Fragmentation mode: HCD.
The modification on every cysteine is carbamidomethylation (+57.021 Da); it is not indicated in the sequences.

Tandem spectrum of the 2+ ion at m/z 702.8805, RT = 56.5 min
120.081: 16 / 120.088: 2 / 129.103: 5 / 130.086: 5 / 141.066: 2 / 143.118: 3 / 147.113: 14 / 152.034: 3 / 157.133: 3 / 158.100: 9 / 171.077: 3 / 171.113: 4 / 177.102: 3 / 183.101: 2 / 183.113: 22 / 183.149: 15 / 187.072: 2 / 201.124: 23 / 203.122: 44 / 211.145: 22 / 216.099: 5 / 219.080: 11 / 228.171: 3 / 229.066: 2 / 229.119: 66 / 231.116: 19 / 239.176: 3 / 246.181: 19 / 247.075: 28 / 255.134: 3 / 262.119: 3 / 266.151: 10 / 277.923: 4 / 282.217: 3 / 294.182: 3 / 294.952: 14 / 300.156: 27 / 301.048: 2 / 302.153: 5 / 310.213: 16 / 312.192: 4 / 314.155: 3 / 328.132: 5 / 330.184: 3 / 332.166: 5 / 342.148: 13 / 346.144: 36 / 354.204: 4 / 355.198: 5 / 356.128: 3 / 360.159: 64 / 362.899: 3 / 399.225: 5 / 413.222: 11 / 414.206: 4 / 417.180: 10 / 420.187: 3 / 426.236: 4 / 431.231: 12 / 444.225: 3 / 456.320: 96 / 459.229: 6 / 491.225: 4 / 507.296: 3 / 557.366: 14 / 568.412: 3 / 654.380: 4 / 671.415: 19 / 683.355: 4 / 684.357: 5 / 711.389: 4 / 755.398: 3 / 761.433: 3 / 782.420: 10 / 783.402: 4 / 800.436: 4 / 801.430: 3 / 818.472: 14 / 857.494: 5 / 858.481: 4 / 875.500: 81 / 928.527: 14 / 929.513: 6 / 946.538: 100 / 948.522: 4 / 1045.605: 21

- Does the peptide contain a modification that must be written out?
  No reportable modification.

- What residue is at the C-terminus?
  The residue is lysine (K).

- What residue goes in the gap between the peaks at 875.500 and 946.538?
  Measured gap 71.038 versus residue mass 71.037: a match to alanine (A).

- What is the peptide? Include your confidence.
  {"LDMVAGFNTPLVK": "99%"}

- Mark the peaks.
  120.08 imm(F)
129.10 y1-H2O+
130.09 y1-NH3+
143.12 int(VA-CO)
147.11 y1+
171.11 int(VA)
183.15 int(PL-CO)
201.12 a2+
203.12 int(MV-CO)
211.15 int(PL)
216.10 int(NT)
219.08 int(DM-CO)
228.17 y2-H2O+
229.12 b2+
231.12 int(MV)
246.18 y2+
247.08 int(DM)
262.12 int(FN)
294.18 int(TPL-H2O)
302.15 int(MVA)
310.21 int(PLV)
312.19 int(TPL)
332.17 a3+
342.15 b3-H2O+
346.14 int(DMV)
360.16 b3+
417.18 int(DMVA)
420.19 int(GFNT)
426.24 int(NTPL)
431.23 a4+
456.32 y4+
459.23 b4+
557.37 y5+
654.38 y6-NH3+
671.42 y6+
818.47 y7+
857.49 y8-H2O+
858.48 y8-NH3+
875.50 y8+
928.53 y9-H2O+
929.51 y9-NH3+
946.54 y9+
1045.61 y10+

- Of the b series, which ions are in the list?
  b2, b3 and b4.

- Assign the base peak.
  The peak at m/z 946.538 comes from y9+, that is, the last 9 residues (AGFNTPLVK), charge 1+.

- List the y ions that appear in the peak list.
  y1, y2, y4, y5, y6, y7, y8, y9 and y10.